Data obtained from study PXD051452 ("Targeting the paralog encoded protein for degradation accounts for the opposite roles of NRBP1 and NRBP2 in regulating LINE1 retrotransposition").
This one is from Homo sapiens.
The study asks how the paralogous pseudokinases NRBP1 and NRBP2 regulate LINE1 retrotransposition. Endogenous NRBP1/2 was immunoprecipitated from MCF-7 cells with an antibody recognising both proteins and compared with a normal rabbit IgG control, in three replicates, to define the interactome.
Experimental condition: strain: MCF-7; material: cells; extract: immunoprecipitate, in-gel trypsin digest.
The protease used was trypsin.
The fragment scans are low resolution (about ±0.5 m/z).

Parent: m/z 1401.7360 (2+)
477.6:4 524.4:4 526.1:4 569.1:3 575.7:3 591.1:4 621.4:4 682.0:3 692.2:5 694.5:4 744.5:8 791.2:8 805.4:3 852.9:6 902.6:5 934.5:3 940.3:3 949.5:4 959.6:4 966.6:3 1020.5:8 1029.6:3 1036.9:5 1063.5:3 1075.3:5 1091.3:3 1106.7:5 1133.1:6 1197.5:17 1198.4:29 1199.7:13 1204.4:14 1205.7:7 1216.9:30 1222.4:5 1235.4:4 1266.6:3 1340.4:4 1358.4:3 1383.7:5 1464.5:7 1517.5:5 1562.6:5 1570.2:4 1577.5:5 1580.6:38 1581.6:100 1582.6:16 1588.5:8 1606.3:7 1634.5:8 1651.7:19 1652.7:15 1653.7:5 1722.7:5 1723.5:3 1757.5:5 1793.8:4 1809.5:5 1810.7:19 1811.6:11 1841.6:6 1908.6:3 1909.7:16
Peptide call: LASVPAGGAVAVSAAPGSAAPAAGSAPAAAE[Methyl]E[Methyl]K
Confidence: 0.35
Labelled peaks: y18^2 (791.2), b10-H2O (805.4), y10-H2O (940.3), y13 (1197.5), b15-H2O (1204.4), y29^2 (1216.9), b15 (1222.4), y18-H2O (1562.6), y18 (1580.6), y19 (1651.7), y19 iso1 (1652.7), y20 (1722.7), y20 iso1 (1723.5)